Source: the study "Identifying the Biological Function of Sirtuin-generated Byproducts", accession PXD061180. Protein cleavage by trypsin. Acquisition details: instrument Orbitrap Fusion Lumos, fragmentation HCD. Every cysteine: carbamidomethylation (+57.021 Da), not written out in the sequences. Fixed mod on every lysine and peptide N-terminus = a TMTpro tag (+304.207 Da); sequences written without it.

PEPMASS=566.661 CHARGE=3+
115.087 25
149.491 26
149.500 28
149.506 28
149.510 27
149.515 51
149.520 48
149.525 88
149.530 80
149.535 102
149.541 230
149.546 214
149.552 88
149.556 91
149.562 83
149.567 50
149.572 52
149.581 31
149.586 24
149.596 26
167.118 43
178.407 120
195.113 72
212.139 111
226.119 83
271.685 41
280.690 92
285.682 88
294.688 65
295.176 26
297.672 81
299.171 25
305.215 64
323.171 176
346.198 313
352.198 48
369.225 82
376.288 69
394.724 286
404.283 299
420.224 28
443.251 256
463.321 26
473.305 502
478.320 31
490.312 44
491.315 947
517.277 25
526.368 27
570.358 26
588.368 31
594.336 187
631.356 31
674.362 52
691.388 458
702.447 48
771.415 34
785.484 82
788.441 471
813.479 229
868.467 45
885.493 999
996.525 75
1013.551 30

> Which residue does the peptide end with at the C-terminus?
Arginine, R.

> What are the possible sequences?
VSPPQPPPPQPPR
Assignment confidence: 99%
Alternative assignments: none found

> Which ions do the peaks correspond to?
167.118 → internal-PP-CO
195.113 → internal-PP
226.119 → internal-PQ
297.672 → y5 2+
305.215 → tag ion
323.171 → internal-PPQ
346.198 → y6 2+
352.198 → y3-NH3
369.225 → y3
376.288 → a1
394.724 → y7 2+
404.283 → b1
420.224 → internal-PPQP
443.251 → y8 2+
463.321 → a2
473.305 → b2-H2O
491.315 → b2
517.277 → internal-PPQPP
570.358 → b3-H2O
588.368 → b3
594.336 → y5
674.362 → y6-NH3
691.388 → y6
771.415 → y7-NH3
785.484 → a5
788.441 → y7
813.479 → b5
868.467 → y8-NH3
885.493 → y8
996.525 → y9-NH3
1013.551 → y9

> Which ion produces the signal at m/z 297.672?
Ion: y5 2+. m/z: 297.672. Corresponds to the last 5 residues (PQPPR), charge 2+.